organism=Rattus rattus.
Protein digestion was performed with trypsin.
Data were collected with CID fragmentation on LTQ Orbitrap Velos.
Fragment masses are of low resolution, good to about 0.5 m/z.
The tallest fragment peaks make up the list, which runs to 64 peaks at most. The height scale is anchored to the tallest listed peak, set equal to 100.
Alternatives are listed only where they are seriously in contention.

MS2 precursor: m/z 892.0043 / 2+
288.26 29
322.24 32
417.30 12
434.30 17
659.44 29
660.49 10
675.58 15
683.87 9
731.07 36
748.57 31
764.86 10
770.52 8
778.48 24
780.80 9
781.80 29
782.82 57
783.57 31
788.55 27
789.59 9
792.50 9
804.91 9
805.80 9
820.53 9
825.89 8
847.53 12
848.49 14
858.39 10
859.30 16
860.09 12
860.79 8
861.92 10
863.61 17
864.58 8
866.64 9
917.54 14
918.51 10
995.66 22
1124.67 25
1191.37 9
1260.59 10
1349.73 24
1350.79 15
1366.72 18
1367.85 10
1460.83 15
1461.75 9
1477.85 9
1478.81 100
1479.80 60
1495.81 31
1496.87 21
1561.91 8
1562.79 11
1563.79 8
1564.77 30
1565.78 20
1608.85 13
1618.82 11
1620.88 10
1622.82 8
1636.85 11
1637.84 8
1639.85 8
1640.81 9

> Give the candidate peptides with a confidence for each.
(+304.21)-EK(+304.21)EELEEIR (99%)

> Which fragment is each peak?
288.26,y(2)
417.30,y(3)
434.30,b(1)
659.44,y(5)
660.49,y(5)+i
675.58,y(8)(2+)
748.57,b(7)(2+)
788.55,y(6)
789.59,y(6)+i
866.64,b(2)
917.54,y(7)
918.51,y(7)+i
995.66,b(3)
1124.67,b(4)
1349.73,y(8)
1350.79,y(8)+i
1366.72,b(6)
1367.85,b(6)+i
1477.85,b(7)-H2O
1478.81,b(7)-NH3
1479.80,b(7)-NH3+i
1495.81,b(7)
1496.87,b(7)+i
1608.85,b(8)